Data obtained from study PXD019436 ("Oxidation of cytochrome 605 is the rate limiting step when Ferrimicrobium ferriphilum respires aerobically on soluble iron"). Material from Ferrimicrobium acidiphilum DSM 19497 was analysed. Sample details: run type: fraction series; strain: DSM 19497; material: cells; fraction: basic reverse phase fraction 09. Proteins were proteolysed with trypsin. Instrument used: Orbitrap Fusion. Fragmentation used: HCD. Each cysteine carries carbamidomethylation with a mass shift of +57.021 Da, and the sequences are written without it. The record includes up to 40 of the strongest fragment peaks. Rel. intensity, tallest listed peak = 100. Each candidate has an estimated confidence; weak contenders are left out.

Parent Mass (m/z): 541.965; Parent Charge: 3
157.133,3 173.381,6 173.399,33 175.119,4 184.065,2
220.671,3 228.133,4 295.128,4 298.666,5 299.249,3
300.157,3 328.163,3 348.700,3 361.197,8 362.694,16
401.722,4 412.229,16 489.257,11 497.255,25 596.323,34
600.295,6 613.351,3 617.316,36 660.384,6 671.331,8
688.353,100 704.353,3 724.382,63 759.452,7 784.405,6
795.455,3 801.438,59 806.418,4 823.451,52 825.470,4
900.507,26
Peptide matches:
1. HM[Oxidation]LVVQVIAQQWR (confidence 99%)
Mods: oxidation on M2
Elemental formula: C73H118N22O18S
Explained intensity: 87%
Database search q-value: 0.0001
Fragment annotation: 175.119: y1, 228.133: internal VQ, 298.666: b5 2+, 328.163: internal AQQ, 361.197: y2, 362.694: b6 2+, 412.229: b7 2+, 489.257: y3, 497.255: b4, 596.323: b5, 600.295: y4-NH3, 617.316: y4, 660.384: b6-CH4SO, 671.331: y5-NH3, 688.353: y5, 724.382: b6, 759.452: b7-CH4SO, 784.405: y6-NH3, 795.455: a7, 801.438: y6, 806.418: b7-NH3, 823.451: b7, 900.507: y7